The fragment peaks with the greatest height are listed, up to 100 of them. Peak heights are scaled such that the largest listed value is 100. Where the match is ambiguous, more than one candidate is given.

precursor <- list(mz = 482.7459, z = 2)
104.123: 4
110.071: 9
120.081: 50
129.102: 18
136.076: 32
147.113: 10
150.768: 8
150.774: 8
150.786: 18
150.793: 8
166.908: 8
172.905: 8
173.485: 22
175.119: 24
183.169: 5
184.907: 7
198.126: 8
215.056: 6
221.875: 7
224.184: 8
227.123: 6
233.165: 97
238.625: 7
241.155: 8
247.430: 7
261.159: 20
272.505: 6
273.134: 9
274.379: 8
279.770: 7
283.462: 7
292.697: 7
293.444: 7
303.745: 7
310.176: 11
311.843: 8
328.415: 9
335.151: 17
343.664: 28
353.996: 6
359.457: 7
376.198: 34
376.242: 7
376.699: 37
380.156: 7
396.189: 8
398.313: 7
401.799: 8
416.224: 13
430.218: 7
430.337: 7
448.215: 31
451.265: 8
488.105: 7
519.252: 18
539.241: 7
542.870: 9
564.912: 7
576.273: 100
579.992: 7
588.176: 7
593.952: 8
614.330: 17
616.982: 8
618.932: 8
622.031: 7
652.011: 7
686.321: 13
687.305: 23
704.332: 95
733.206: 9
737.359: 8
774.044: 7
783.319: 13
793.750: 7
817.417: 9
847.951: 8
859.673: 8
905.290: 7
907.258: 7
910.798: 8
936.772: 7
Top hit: FLQGAGTDR
Conf.: 99%
Mods: none | Chemical formula: C41H65N13O14 | Calculated mass: 963.4774 Da | Precursor mass error: -0.2 ppm | Bond coverage: 6 of 8 | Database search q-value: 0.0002 | From protein: Phototropin (PHOT, Q8LPD9) | Order taken from the database: G6-D8
Labelled peaks:
F immonium 120.081
y1 175.119
a2 233.165
b2 261.159
y7-18^2+ 343.664
y4 448.215
y5 519.252
y6 576.273
y7-18 686.321
y7-17 687.305
y7 704.332
y8 817.417

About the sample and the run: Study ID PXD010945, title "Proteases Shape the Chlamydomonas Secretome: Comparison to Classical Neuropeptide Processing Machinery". Sample organism: Chlamydomonas reinhardtii. Experimental condition: material: soluble secretome of mating gametes; extract: SDS-PAGE gel slice, tryptic digest. Digestion was done with trypsin. The experiment used Orbitrap Fusion as its mass spectrometer.